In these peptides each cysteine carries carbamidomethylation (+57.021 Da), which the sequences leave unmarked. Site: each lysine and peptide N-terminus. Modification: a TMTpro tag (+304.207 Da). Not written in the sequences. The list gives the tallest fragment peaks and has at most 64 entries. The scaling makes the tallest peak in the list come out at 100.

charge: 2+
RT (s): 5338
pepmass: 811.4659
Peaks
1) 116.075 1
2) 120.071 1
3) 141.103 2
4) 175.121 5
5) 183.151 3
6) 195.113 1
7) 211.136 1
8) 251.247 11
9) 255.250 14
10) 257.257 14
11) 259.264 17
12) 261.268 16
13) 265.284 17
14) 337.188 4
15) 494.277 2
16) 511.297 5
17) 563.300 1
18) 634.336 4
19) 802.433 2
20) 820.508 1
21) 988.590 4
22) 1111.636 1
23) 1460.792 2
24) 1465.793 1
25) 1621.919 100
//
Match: EEAPAPLVPPAAR (confidence 0.90)
Theoretical neutral mass: 1620.9160 Da
Mass error: +0.8 ppm
Backbone bonds with an ion: 5 of 12
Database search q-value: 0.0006
Order not shown by the fragments: E1-E2, P4-A5, P6-V8, P9-A12
Assigned peaks: {"prec": 1621.919, "y5": 511.297, "y1": 175.121, "y10": 988.590, "b3": 634.336, "y5-NH3": 494.277, "b5": 802.433, "b2": 563.300, "y8": 820.508, "b8": 1111.636}

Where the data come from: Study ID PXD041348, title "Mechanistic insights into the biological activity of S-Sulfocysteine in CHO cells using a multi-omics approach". Species of origin: Cricetulus griseus. Conditions of this sample: run type: fraction series; strain: CHO-K1 GS; material: cells; extract: tryptic peptides, high pH reversed-phase fraction; fraction: fraction 1. Proteolysis was carried out with trypsin. Instrument = timsTOF Pro.